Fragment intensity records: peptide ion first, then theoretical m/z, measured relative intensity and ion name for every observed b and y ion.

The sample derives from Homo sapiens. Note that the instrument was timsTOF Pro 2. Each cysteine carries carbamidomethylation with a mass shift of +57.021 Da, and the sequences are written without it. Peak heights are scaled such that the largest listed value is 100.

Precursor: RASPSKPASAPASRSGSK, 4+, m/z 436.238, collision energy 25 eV
m=315.178;h=6 b3
m=378.198;h=32 y4
m=395.214;h=100 y8²⁺
m=430.733;h=81 y9²⁺
m=474.249;h=98 y10²⁺
m=499.262;h=82 b5
m=509.767;h=93 y11²⁺
m=558.294;h=69 y12²⁺
m=621.331;h=50 y6
m=627.357;h=49 b6
m=692.369;h=86 y7
m=789.421;h=70 y8
m=860.458;h=42 y9
m=947.490;h=37 y10
m=1018.528;h=31 y11

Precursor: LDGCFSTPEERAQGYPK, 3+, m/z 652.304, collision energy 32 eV
m=229.118;h=27 b2
m=446.170;h=7 b4
m=474.749;h=43 y8²⁺
m=587.796;h=33 y10²⁺
m=593.239;h=17 b5
m=638.320;h=41 y11²⁺
m=681.836;h=100 y12²⁺
m=755.370;h=38 y13²⁺
m=835.386;h=33 y14²⁺
m=863.896;h=41 y15²⁺
m=921.410;h=63 y16²⁺
m=1174.585;h=3 y10
m=1275.633;h=16 y11

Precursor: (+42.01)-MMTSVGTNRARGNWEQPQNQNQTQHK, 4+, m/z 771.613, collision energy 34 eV
m=513.278;h=62 y4
m=611.800;h=46 y10²⁺
m=641.337;h=23 y5
m=755.379;h=71 y6
m=867.396;h=42 b15²⁺
m=883.438;h=69 y7
m=918.922;h=44 y15²⁺
m=931.425;h=100 b16²⁺
m=979.952;h=37 b17²⁺
m=997.481;h=46 y8
m=1043.981;h=38 b18²⁺
m=1091.497;h=37 b10
m=1101.002;h=49 b19²⁺
m=1304.620;h=16 b12
m=1400.635;h=18 b24²⁺

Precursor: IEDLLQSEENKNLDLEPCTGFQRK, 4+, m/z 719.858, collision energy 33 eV
m=358.161;h=90 b3
m=471.245;h=31 b4
m=497.250;h=90 y8²⁺
m=578.341;h=100 y4
m=584.329;h=52 b5
m=618.314;h=69 y10²⁺
m=707.346;h=87 b12²⁺
m=736.410;h=49 y6
m=789.391;h=76 y13²⁺
m=896.441;h=89 y7
m=910.460;h=69 y15²⁺
m=942.465;h=46 b16²⁺
m=993.493;h=7 y8
m=1057.505;h=88 b9
m=1083.018;h=72 y18²⁺
m=1122.536;h=20 y9
m=1171.548;h=15 b10
m=1203.589;h=40 y20²⁺
m=1235.620;h=38 y10
m=1350.647;h=15 y11
m=1641.797;h=22 b14